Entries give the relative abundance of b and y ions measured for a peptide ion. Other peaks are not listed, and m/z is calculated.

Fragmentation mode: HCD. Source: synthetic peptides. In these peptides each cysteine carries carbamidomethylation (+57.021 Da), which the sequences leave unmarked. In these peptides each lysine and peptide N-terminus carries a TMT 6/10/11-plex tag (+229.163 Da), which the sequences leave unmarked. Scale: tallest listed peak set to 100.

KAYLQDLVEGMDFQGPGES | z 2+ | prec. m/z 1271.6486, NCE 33
<p m="235.092" h="4.0"/> (y2)
<p m="292.114" h="6.0"/> (y3)
<p m="389.167" h="100.0"/> (y4)
<p m="446.188" h="87.0"/> (y5)
<p m="574.247" h="18.0"/> (y6)
<p m="587.428" h="39.0"/> (b1)
<p m="658.465" h="24.0"/> (b2)
<p m="721.315" h="5.0"/> (y7)
<p m="759.950" h="46.0"/> (b9²⁺)
<p m="788.461" h="41.0"/> (b10²⁺)
<p m="821.529" h="28.0"/> (b3)
<p m="853.981" h="11.0"/> (b11²⁺)
<p m="911.495" h="75.0"/> (b12²⁺)
<p m="934.613" h="23.0"/> (b4)
<p m="985.029" h="13.0"/> (b13²⁺)
<p m="1049.058" h="13.0"/> (b14²⁺)
<p m="1062.671" h="19.0"/> (b5)
<p m="1077.569" h="7.0"/> (b15²⁺)
<p m="1153.447" h="2.0"/> (y11)
<p m="1177.698" h="56.0"/> (b6)
<p m="1219.127" h="1.0"/> (b18²⁺)
<p m="1290.782" h="29.0"/> (b7)
<p m="1389.851" h="25.0"/> (b8)
<p m="1518.893" h="15.0"/> (b9)
<p m="1575.915" h="5.0"/> (b10)
<p m="1706.955" h="3.0"/> (b11)
<p m="1821.982" h="6.0"/> (b12)
<p m="1969.051" h="1.0"/> (b13)

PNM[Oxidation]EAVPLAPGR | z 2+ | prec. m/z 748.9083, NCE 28
<p m="175.119" h="42.0"/> (y1)
<p m="329.193" h="90.0"/> (y3)
<p m="400.230" h="22.0"/> (y4)
<p m="441.266" h="20.0"/> (b2)
<p m="588.301" h="10.0"/> (b3)
<p m="610.367" h="100.0"/> (y6)
<p m="709.436" h="19.0"/> (y7)
<p m="780.473" h="41.0"/> (y8)
<p m="788.381" h="26.0"/> (b5)
<p m="887.449" h="85.0"/> (b6)
<p m="909.515" h="18.0"/> (y9)
<p m="1097.586" h="10.0"/> (b8)
<p m="1168.623" h="32.0"/> (b9)
<p m="1170.594" h="6.0"/> (y11)
<p m="1322.698" h="5.0"/> (b11)

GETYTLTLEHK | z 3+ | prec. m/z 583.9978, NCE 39
<p m="257.171" h="67.0"/> (y2²⁺)
<p m="287.192" h="2.0"/> (b1)
<p m="321.692" h="9.0"/> (y3²⁺)
<p m="376.276" h="100.0"/> (y1)
<p m="378.234" h="8.0"/> (y4²⁺)
<p m="416.234" h="13.0"/> (b2)
<p m="428.758" h="8.0"/> (y5²⁺)
<p m="485.300" h="1.0"/> (y6²⁺)
<p m="513.335" h="95.0"/> (y2)
<p m="517.282" h="42.0"/> (b3)
<p m="642.377" h="47.0"/> (y3)
<p m="680.345" h="55.0"/> (b4)
<p m="687.859" h="1.0"/> (b10²⁺)
<p m="755.461" h="23.0"/> (y4)
<p m="781.393" h="70.0"/> (b5)
<p m="856.509" h="17.0"/> (y5)
<p m="894.477" h="24.0"/> (b6)
<p m="969.593" h="4.0"/> (y6)
<p m="995.525" h="19.0"/> (b7)
<p m="1070.641" h="1.0"/> (y7)
<p m="1108.609" h="3.0"/> (b8)
<p m="1237.651" h="5.0"/> (b9)

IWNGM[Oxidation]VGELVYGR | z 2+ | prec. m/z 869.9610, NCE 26
<p m="175.119" h="14.3"/> (y1)
<p m="232.140" h="12.5"/> (y2)
<p m="343.254" h="100.0"/> (b1)
<p m="395.204" h="16.1"/> (y3)
<p m="494.272" h="7.1"/> (y4)
<p m="529.334" h="21.4"/> (b2)
<p m="607.356" h="35.7"/> (y5)
<p m="643.377" h="23.2"/> (b3)
<p m="698.838" h="3.6"/> (y12²⁺)
<p m="700.398" h="5.4"/> (b4)
<p m="793.420" h="19.6"/> (y7)
<p m="847.433" h="19.6"/> (b5)
<p m="892.489" h="12.5"/> (y8)
<p m="946.502" h="10.7"/> (b6)
<p m="1096.546" h="14.3"/> (y10)
<p m="1132.566" h="25.0"/> (b8)
<p m="1210.589" h="21.4"/> (y11)
<p m="1245.650" h="12.5"/> (b9)
<p m="1344.718" h="17.9"/> (b10)
<p m="1396.668" h="64.3"/> (y12)
<p m="1507.782" h="5.4"/> (b11)
<p m="1564.803" h="5.4"/> (b12)

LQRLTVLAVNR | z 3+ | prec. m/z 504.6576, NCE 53
<p m="175.119" h="100.0"/> (y1)
<p m="289.162" h="15.0"/> (y2)
<p m="314.211" h="41.0"/> (b3²⁺)
<p m="343.254" h="83.0"/> (b1)
<p m="370.753" h="5.0"/> (b4²⁺)
<p m="388.230" h="14.0"/> (y3)
<p m="421.276" h="29.0"/> (b5²⁺)
<p m="459.267" h="31.0"/> (y4)
<p m="470.811" h="20.0"/> (b6²⁺)
<p m="471.313" h="48.0"/> (b2)
<p m="527.353" h="11.0"/> (b7²⁺)
<p m="562.871" h="2.0"/> (b8²⁺)
<p m="572.352" h="23.0"/> (y5)
<p m="612.406" h="3.0"/> (b9²⁺)
<p m="627.414" h="2.0"/> (b3)
<p m="669.427" h="1.0"/> (b10²⁺)
<p m="671.420" h="10.0"/> (y6)
<p m="740.498" h="1.0"/> (b4)
<p m="772.468" h="8.0"/> (y7)
<p m="841.546" h="3.0"/> (b5)
<p m="885.552" h="4.0"/> (y8)
<p m="940.614" h="5.0"/> (b6)
<p m="1053.698" h="1.0"/> (b7)

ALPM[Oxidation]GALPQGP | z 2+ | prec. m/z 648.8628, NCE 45
<p m="116.071" h="25.0"/> (y1)
<p m="173.092" h="24.0"/> (y2)
<p m="301.151" h="5.0"/> (y3)
<p m="301.207" h="58.0"/> (b1)
<p m="398.203" h="15.0"/> (y4)
<p m="414.291" h="100.0"/> (b2)
<p m="511.344" h="3.0"/> (b3)
<p m="658.380" h="3.0"/> (b4)
<p m="715.401" h="15.0"/> (b5)
<p m="786.438" h="16.0"/> (b6)
<p m="899.522" h="3.0"/> (b7)

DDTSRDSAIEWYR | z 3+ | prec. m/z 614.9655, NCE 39
<p m="175.119" h="100.0"/> (y1)
<p m="338.182" h="14.0"/> (y2)
<p m="345.197" h="21.0"/> (b1)
<p m="402.706" h="14.0"/> (b5²⁺)
<p m="460.224" h="94.0"/> (b2)
<p m="503.736" h="11.0"/> (b7²⁺)
<p m="524.262" h="44.0"/> (y3)
<p m="539.254" h="28.0"/> (b8²⁺)
<p m="561.272" h="18.0"/> (b3)
<p m="595.796" h="25.0"/> (b9²⁺)
<p m="641.812" h="6.0"/> (y10²⁺)
<p m="648.304" h="15.0"/> (b4)
<p m="653.304" h="37.0"/> (y4)
<p m="660.317" h="88.0"/> (b10²⁺)
<p m="692.336" h="52.0"/> (y11²⁺)
<p m="749.850" h="20.0"/> (y12²⁺)
<p m="753.357" h="15.0"/> (b11²⁺)
<p m="766.388" h="20.0"/> (y5)
<p m="834.889" h="5.0"/> (b12²⁺)
<p m="837.425" h="13.0"/> (y6)
<p m="924.457" h="22.0"/> (y7)
<p m="1039.484" h="13.0"/> (y8)

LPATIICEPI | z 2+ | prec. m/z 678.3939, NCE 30
<p m="132.102" h="5.0"/> (y1)
<p m="229.155" h="100.0"/> (y2)
<p m="343.254" h="20.0"/> (b1)
<p m="358.197" h="2.0"/> (y3)
<p m="511.344" h="2.0"/> (b3)
<p m="518.228" h="2.0"/> (y4)
<p m="612.392" h="23.0"/> (b4)
<p m="725.476" h="37.0"/> (b5)
<p m="838.560" h="25.0"/> (b6)
<p m="998.591" h="14.0"/> (b7)
<p m="1127.633" h="34.0"/> (b8)

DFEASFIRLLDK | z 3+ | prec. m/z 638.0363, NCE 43
<p m="345.197" h="50.0"/> (b1)
<p m="376.276" h="100.0"/> (y1)
<p m="437.290" h="4.0"/> (y5²⁺)
<p m="491.303" h="47.0"/> (y2)
<p m="492.266" h="12.0"/> (b2)
<p m="493.832" h="4.0"/> (y6²⁺)
<p m="567.366" h="3.0"/> (y7²⁺)
<p m="598.319" h="20.0"/> (b8²⁺)
<p m="604.387" h="39.0"/> (y3)
<p m="610.882" h="5.0"/> (y8²⁺)
<p m="621.308" h="41.0"/> (b3)
<p m="646.400" h="25.0"/> (y9²⁺)
<p m="654.861" h="5.0"/> (b9²⁺)
<p m="692.345" h="26.0"/> (b4)
<p m="710.922" h="6.0"/> (y10²⁺)
<p m="711.403" h="10.0"/> (b10²⁺)
<p m="717.471" h="34.0"/> (y4)
<p m="768.917" h="48.0"/> (b11²⁺)
<p m="779.377" h="48.0"/> (b5)
<p m="784.456" h="31.0"/> (y11²⁺)
<p m="926.446" h="27.0"/> (b6)
<p m="1039.530" h="8.0"/> (b7)

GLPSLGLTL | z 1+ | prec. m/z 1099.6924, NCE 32
<p m="233.150" h="3.0"/> (y2)
<p m="287.192" h="25.0"/> (b1)
<p m="400.276" h="100.0"/> (b2)
<p m="497.328" h="5.0"/> (b3)
<p m="516.339" h="2.0"/> (y5)
<p m="584.361" h="32.0"/> (b4)
<p m="697.445" h="28.0"/> (b5)
<p m="700.424" h="23.0"/> (y7)
<p m="754.466" h="36.0"/> (b6)
<p m="813.508" h="2.0"/> (y8)
<p m="867.550" h="27.0"/> (b7)
<p m="968.598" h="14.0"/> (b8)

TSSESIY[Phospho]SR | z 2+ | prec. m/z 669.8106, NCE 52
<p m="175.119" h="100.0"/> (y1)
<p m="262.151" h="24.0"/> (y2)
<p m="331.218" h="28.0"/> (b1)
<p m="418.250" h="28.0"/> (b2)
<p m="505.181" h="10.0"/> (y3)
<p m="505.282" h="30.0"/> (b3)
<p m="618.265" h="8.0"/> (y4)
<p m="634.325" h="74.0"/> (b4)
<p m="705.297" h="13.0"/> (y5)
<p m="721.357" h="46.0"/> (b5)

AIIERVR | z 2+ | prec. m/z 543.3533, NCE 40
<p m="175.119" h="100.0"/> (y1)
<p m="274.187" h="22.0"/> (y2)
<p m="301.207" h="55.0"/> (b1)
<p m="406.763" h="35.0"/> (b5²⁺)
<p m="414.291" h="55.0"/> (b2)
<p m="430.288" h="20.0"/> (y3)
<p m="456.297" h="8.0"/> (b6²⁺)
<p m="527.375" h="47.0"/> (b3)
<p m="559.331" h="5.0"/> (y4)
<p m="656.418" h="45.0"/> (b4)
<p m="672.415" h="15.0"/> (y5)
<p m="785.499" h="13.0"/> (y6)
<p m="812.519" h="10.0"/> (b5)

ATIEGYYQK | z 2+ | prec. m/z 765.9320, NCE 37
<p m="301.207" h="72.0"/> (b1)
<p m="376.276" h="73.0"/> (y1)
<p m="402.255" h="100.0"/> (b2)
<p m="504.334" h="51.0"/> (y2)
<p m="515.339" h="45.0"/> (b3)
<p m="644.382" h="63.0"/> (b4)
<p m="667.398" h="54.0"/> (y3)
<p m="701.403" h="53.0"/> (b5)
<p m="830.461" h="15.0"/> (y4)
<p m="864.466" h="61.0"/> (b6)
<p m="887.482" h="64.0"/> (y5)
<p m="1016.525" h="42.0"/> (y6)
<p m="1027.530" h="31.0"/> (b7)
<p m="1129.609" h="18.0"/> (y7)
<p m="1155.588" h="22.0"/> (b8)
<p m="1230.657" h="25.0"/> (y8)

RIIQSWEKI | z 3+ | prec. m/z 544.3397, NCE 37
<p m="132.102" h="17.3"/> (y1)
<p m="193.639" h="15.4"/> (b1²⁺)
<p m="250.181" h="9.6"/> (b2²⁺)
<p m="306.723" h="9.6"/> (b3²⁺)
<p m="370.753" h="36.5"/> (b4²⁺)
<p m="386.271" h="15.4"/> (b1)
<p m="414.269" h="28.9"/> (b5²⁺)
<p m="489.360" h="100.0"/> (y2)
<p m="499.355" h="7.7"/> (b2)
<p m="507.308" h="46.1"/> (b6²⁺)
<p m="571.830" h="44.2"/> (b7²⁺)
<p m="612.439" h="15.4"/> (b3)
<p m="618.402" h="96.1"/> (y3)
<p m="740.498" h="9.6"/> (b4)
<p m="804.482" h="42.3"/> (y4)
<p m="827.530" h="15.4"/> (b5)
<p m="891.514" h="42.3"/> (y5)
<p m="1019.572" h="9.6"/> (y6)
<p m="1142.652" h="9.6"/> (b7)